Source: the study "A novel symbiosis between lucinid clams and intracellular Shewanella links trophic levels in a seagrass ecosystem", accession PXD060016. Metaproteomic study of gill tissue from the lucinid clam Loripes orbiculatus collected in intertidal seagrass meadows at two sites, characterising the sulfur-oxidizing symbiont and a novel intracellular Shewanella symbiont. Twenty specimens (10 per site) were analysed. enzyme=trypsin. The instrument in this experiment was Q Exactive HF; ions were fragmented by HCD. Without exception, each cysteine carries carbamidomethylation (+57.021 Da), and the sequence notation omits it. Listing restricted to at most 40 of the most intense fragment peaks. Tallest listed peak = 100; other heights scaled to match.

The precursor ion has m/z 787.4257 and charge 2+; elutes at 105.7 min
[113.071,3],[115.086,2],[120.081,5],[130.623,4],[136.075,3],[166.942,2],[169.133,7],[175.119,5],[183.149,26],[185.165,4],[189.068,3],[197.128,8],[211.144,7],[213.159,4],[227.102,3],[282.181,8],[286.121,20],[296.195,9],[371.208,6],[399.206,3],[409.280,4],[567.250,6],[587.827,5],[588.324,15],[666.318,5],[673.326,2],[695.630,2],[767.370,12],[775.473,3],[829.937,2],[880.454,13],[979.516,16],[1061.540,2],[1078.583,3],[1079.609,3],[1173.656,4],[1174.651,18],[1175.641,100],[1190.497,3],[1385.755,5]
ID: GMPIPVVITVYNDR
Estimated confidence: 99%
Could also be: -
Monoisotopic mass: 1572.8334 Da | Mass error: +2.2 ppm | Cleavages seen: 10 of 13 | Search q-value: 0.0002 | Observed mass: 1572.837 Da
Identified fragments:
[113.071,3] [none],[115.086,2] [none],[120.081,5] [none],[130.623,4] [none],[136.075,3] [imm. Y],[166.942,2] [none],[169.133,7] [internal-PV-CO],[175.119,5] [y1],[183.149,26] [internal-PI-CO],[185.165,4] [internal-VI-CO],[189.068,3] [b2],[197.128,8] [internal-PV],[211.144,7] [internal-PI],[213.159,4] [internal-VI],[227.102,3] [none],[282.181,8] [none],[286.121,20] [b3],[296.195,9] [internal-PVV],[371.208,6] [a4],[399.206,3] [b4],[409.280,4] [internal-IPVV],[567.250,6] [y4],[587.827,5] [none],[588.324,15] [y10^2],[666.318,5] [y5],[673.326,2] [none],[695.630,2] [none],[767.370,12] [y6],[775.473,3] [none],[829.937,2] [none],[880.454,13] [y7],[979.516,16] [y8],[1061.540,2] [none],[1078.583,3] [y9],[1079.609,3] [none],[1173.656,4] [none],[1174.651,18] [none],[1175.641,100] [y10],[1190.497,3] [none],[1385.755,5] [y12]